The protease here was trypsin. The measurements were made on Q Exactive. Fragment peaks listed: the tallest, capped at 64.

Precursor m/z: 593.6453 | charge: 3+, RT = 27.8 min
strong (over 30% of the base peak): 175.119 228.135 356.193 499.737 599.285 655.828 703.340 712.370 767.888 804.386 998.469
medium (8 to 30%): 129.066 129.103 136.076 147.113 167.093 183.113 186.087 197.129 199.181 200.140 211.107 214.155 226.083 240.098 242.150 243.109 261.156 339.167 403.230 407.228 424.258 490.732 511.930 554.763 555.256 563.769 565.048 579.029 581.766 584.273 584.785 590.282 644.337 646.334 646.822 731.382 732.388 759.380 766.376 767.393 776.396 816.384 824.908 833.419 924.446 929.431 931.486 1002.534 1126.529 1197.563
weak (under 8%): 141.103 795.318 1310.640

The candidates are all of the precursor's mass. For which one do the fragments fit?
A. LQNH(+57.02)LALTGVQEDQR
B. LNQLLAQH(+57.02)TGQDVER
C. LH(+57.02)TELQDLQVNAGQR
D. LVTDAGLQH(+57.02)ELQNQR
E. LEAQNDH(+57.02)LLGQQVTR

LNQLLAQH(+57.02)TGQDVER, labeled B.

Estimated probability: 0.90
Ion assignments:
175.119	y1
186.087	internal GQ
200.140	a2
211.107	b2-NH3
214.155	internal QL-CO
228.135	b2
242.150	internal QL
243.109	internal NQ
339.167	b3-NH3
356.193	b3
403.230	y3
490.732	y8-H2O^2
499.737	y8^2
554.763	y9-H2O^2
555.256	y9-NH3^2
563.769	y9^2
590.282	y10-H2O^2
599.285	y10^2
646.822	y11-H2O^2
655.828	y11^2
703.340	y6
712.370	y12^2
767.393	y13-H2O^2
767.888	y13-NH3^2
776.396	y13^2
804.386	y7
824.908	y14-NH3^2
833.419	y14^2
998.469	y8
1126.529	y9
1197.563	y10
1310.640	y11